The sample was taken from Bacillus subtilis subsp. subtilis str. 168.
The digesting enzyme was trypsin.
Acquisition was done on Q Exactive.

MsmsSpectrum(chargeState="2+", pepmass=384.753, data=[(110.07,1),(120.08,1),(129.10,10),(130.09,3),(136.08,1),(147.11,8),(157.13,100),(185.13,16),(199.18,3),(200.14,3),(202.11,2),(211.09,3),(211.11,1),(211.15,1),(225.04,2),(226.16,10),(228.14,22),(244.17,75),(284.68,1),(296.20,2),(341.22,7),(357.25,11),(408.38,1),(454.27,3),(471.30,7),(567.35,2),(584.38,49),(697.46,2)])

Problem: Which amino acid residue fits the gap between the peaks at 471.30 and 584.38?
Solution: Here the gap is 113.08, a match for leucine or isoleucine (L/I) with its residue mass of 113.08.

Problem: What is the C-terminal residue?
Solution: Lysine, symbol K.

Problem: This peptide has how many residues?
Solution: Length: 7 residues.

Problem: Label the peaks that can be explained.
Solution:
ion	m/z
y1 +K	147.11
y2 +P	244.17
y3 +L	357.25
y4 +N	471.30
y5 +L	584.38
y6 +I	697.46
b2 +AI	185.13
y1-H2O	129.10
y1-NH3	130.09
y2-H2O	226.16
y4-NH3	454.27
y5-NH3	567.35
a2	157.13
int(LN-CO)	200.14
int(LP)	211.15
int(LN)	228.14
int(ILN)	341.22

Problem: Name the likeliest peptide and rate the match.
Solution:
1. AILNLPK [0.99]

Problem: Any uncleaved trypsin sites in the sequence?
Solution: It has none.

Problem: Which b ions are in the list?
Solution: b2.